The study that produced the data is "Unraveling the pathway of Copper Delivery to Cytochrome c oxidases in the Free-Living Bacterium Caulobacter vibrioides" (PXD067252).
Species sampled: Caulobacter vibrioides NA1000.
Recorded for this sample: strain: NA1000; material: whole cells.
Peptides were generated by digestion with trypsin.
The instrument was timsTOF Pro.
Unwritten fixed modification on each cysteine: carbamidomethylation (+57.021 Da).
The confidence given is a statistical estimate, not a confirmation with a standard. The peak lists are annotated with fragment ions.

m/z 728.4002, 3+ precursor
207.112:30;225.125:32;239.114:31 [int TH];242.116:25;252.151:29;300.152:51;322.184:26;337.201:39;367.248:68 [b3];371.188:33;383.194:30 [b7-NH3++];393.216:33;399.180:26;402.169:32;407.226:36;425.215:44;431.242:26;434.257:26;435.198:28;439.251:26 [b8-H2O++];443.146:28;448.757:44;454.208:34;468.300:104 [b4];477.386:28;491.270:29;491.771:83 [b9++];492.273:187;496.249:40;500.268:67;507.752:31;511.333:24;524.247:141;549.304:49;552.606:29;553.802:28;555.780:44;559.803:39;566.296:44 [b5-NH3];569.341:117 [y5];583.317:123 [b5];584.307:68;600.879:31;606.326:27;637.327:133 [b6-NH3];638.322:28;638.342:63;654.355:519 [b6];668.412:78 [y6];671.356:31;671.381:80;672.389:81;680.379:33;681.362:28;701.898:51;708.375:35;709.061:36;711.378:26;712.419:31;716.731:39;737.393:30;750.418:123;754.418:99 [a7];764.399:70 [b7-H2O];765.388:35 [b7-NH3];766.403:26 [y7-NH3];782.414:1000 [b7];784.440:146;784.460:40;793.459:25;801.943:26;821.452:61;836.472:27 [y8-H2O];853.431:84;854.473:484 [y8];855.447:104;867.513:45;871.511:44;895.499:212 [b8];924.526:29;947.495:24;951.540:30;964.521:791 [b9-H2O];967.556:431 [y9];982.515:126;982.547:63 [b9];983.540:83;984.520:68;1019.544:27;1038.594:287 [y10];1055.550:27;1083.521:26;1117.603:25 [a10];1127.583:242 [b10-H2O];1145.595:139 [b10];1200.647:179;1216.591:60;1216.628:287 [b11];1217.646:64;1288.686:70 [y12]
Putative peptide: RPLTDAQLSYALADVTHLAK (0.99)
Modified residues: none; Bond coverage: 12 of 19; Source protein: Ribonuclease D (rnd, A0A0H3CAA2); Protein positions: 140-159; Precursor neutral mass: 2182.179 Da